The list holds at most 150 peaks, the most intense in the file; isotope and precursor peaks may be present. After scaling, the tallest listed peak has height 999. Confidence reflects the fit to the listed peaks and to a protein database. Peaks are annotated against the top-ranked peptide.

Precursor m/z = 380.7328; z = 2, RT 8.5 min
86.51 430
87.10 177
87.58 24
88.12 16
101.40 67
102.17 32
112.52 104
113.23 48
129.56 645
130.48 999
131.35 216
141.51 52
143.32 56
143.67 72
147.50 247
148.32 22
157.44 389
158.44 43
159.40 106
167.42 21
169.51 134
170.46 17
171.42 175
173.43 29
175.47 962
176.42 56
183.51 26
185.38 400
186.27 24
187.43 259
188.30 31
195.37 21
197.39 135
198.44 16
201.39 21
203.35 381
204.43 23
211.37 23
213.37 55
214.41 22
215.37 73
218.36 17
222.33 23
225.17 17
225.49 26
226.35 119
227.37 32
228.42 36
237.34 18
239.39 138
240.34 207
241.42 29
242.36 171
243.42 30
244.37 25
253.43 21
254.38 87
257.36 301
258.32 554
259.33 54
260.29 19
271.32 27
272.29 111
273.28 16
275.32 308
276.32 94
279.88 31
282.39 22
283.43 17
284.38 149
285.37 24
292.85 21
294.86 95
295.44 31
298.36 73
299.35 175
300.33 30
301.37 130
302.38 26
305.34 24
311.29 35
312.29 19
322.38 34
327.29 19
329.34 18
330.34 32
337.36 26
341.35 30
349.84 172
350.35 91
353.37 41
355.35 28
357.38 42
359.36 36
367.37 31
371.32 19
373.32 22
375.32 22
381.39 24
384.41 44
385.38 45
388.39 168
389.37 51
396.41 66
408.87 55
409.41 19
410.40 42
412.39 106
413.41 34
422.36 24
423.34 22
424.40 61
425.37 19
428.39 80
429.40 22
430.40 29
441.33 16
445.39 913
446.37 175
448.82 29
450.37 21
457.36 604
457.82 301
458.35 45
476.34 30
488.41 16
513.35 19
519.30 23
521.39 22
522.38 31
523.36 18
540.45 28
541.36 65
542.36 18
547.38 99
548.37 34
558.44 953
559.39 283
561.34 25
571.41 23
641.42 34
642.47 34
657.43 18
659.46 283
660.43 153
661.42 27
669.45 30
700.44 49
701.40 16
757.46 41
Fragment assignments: y2 at 275.32 | y3 at 388.39 | y4 at 445.39 | y5 at 558.44 | y6 at 659.46 | b2 at 203.35 | b4 at 373.32 | y2-H2O at 257.36 | b3-H2O at 298.36 | b4-H2O at 355.35 | a2 at 175.47 | y3 isotope at 389.37 | y4 isotope at 446.37 | y5 isotope at 559.39 | y6 isotope at 660.43
Proposed peptides:
  TTLGLQK - 99%
Modified residues: none
Formula: C33H61N9O11
Theoretical neutral mass: 759.4491 Da
Intensity explained: 31%
Cleavages seen: 5 of 6
Species: Nitrosopumilus maritimus
Measured neutral mass: 759.451 Da
Residues whose order the peaks leave open: Q6-K7

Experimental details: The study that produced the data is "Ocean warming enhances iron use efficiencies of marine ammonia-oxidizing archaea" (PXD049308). The sample was taken from Nitrosopumilus maritimus SCM1. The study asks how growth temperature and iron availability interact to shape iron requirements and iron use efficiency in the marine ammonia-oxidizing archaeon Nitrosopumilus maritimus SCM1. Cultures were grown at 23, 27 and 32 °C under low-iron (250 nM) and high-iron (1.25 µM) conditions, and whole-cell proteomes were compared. Conditions of this sample: strain: SCM1; material: whole cells; medium: trace metal clean medium with 1 mM ammonia. Enzyme: trypsin. Measurements were performed with Orbitrap Fusion as the instrument. Fragment tolerance: 0.5 m/z.